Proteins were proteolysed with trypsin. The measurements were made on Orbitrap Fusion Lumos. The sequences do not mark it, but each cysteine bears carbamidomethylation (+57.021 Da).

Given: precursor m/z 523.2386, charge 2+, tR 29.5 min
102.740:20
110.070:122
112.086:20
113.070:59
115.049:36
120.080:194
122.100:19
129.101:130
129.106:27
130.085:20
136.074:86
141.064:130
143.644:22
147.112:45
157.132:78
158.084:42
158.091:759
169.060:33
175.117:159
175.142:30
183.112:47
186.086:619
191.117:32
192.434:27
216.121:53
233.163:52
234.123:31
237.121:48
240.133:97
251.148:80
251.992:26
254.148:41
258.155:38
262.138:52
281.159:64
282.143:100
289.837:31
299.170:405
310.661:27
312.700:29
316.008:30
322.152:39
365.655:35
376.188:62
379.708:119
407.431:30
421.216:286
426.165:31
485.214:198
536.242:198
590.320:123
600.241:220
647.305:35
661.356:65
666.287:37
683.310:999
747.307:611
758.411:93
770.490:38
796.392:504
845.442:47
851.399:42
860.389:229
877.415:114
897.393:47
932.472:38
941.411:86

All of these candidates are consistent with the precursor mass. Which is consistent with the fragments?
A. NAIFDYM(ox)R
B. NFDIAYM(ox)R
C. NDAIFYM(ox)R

A, sequence NAIFDYM(ox)R.

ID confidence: firm
Peak labels: y5-CH4SO at 683.310, a2 at 158.091, b2 at 186.086, y5 at 747.307, y6-CH4SO at 796.392, b3 at 299.170, y3-CH4SO at 421.216, y6 at 860.389, y4 at 600.241, y3 at 485.214, y4-CH4SO at 536.242, Imm-F at 120.080, y1 at 175.117, b3-NH3 at 282.143, Imm-Y at 136.074, b3-H2O at 281.159, y2 at 322.152, y2-CH4SO at 258.155, b2-NH3 at 169.060, internal FDY at 426.165, Imm-R-NH3 at 112.086